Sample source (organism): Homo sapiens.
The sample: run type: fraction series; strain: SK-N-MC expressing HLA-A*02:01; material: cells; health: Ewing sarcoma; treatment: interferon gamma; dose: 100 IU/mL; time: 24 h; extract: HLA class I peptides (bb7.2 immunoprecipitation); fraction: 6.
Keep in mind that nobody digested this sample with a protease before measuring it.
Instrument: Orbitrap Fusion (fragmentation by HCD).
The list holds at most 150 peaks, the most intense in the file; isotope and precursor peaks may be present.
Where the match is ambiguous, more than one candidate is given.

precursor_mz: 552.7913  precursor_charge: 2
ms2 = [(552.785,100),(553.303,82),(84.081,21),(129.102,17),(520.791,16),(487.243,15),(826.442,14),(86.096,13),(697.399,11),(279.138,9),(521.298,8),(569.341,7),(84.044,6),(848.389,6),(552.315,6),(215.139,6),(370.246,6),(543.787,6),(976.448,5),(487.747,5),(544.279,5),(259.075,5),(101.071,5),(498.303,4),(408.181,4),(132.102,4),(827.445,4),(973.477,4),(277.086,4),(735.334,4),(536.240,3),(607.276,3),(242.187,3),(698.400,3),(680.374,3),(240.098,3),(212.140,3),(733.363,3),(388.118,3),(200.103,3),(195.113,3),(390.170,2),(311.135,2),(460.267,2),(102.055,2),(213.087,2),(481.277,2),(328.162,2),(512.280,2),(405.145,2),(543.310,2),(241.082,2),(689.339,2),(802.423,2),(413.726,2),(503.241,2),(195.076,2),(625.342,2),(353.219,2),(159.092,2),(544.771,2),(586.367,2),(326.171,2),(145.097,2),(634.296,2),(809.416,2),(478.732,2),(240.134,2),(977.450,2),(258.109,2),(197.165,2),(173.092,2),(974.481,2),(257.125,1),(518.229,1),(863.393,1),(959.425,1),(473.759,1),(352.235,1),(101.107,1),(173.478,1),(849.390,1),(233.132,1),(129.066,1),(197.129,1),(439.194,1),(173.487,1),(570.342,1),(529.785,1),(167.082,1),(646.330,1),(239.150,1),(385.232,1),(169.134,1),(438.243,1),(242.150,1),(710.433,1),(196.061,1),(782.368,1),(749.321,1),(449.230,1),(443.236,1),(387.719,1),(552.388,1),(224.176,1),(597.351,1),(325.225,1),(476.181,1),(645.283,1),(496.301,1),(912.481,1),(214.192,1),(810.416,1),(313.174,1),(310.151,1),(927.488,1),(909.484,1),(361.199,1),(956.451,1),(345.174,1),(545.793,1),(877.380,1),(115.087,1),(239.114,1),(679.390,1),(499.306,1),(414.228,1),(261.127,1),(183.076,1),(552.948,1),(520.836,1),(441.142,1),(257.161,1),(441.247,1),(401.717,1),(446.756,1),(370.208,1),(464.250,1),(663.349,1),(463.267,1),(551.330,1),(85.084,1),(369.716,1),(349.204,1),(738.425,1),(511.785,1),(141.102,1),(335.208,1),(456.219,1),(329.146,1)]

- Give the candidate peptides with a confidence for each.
  KLQQAQEM[Oxidation]L - 0.99

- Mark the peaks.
  84.08 is K-NH3 immonium, 520.79 is prec-CH4SO²⁺, 487.24 is b8²⁺, 826.44 is b7, 86.10 is L/I immonium, 697.40 is b6, 279.14 is y2, 521.30 is prec-CH4SO²⁺ isotope, 569.34 is b5, 84.04 is E-H2O immonium, 215.14 is y2-CH4SO, 370.25 is b3, 543.79 is prec-H2O²⁺, 487.75 is b8²⁺ isotope, 544.28 is prec-NH3²⁺, 259.08 is int. EM[Oxidation]-H2O, 101.07 is Q immonium, 498.30 is b4, 408.18 is y3, 132.10 is y1, 827.45 is b7 isotope, 973.48 is b8, 277.09 is int. EM[Oxidation], 735.33 is y6, 536.24 is y4, 607.28 is y5, 242.19 is b2, 698.40 is b6 isotope, 680.37 is b6-NH3, 240.10 is int. QE-H2O, 200.10 is int. QA, 390.17 is y3-H2O, 311.14 is int. AQE-H2O, 102.06 is E immonium, 481.28 is b4-NH3, 328.16 is int. QQA, 405.15 is int. QEM[Oxidation], 413.73 is b7²⁺, 353.22 is b3-NH3, 809.42 is b7-NH3, 478.73 is b8-NH3²⁺, 258.11 is int. QE, 974.48 is b8 isotope, 257.13 is int. QQ, 518.23 is y4-H2O, 863.39 is y7, 352.24 is b3-H2O, 101.11 is a1, 570.34 is b5 isotope, 242.15 is int. LQ, 224.18 is b2-H2O, 476.18 is int. AQEM[Oxidation], 912.48 is y8-CH4SO, 214.19 is a2, 810.42 is b7-NH3 isotope, 909.48 is b8-CH4SO, 956.45 is b8-NH3, 679.39 is b6-H2O, 499.31 is b4 isotope, 414.23 is b7²⁺ isotope, 261.13 is y2-H2O, 441.25 is int. LQQA, 370.21 is int. LQQ, 85.08 is K-NH3 immonium isotope, 349.20 is b6²⁺, 456.22 is int. QQAQ, 329.15 is int. AQE

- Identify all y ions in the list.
  y1, y2, y3, y4, y5, y6 and y7.

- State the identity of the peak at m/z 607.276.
  The peak at m/z 607.276 is the ion y5, which here means the last 5 residues (AQEML), charge 1+.

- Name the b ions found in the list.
  b2, b3, b4, b5, b6, b7 and b8.

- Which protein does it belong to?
  Alpha-taxilin (TXLNA, P40222), residues 340 to 348.